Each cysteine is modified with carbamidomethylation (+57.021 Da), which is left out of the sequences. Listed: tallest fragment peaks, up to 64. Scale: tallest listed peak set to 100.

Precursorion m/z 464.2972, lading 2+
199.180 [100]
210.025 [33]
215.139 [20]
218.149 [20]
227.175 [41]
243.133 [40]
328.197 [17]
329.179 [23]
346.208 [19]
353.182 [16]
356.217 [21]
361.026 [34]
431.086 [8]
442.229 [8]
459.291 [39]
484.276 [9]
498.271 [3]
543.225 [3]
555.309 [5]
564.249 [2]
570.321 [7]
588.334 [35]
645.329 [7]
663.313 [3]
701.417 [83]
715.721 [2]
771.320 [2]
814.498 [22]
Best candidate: ILLELQAK
Probability: 0.99
Mass error: -0.2 ppm
Explained intensity: 81%
Backbone bonds with an ion: 6 of 7
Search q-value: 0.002
Residues the ladder does not order: A7-K8
Peak annotations:
* 199.180 = a2
* 701.417 = y6
* 227.175 = b2
* 243.133 = internal LE
* 459.291 = y4
* 588.334 = y5
* 329.179 = y3-NH3
* 814.498 = y7
* 356.217 = internal LLE
* 215.139 = internal LE-CO
* 218.149 = y2
* 346.208 = y3
* 328.197 = y3-H2O
* 484.276 = internal LELQ
* 442.229 = internal ELQA
* 570.321 = y5-H2O

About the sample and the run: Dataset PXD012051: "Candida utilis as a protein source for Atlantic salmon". Organism(s): Salmo salar. The sample: material: blood plasma. Peptides were generated by digestion with trypsin. The instrument used was Q Exactive.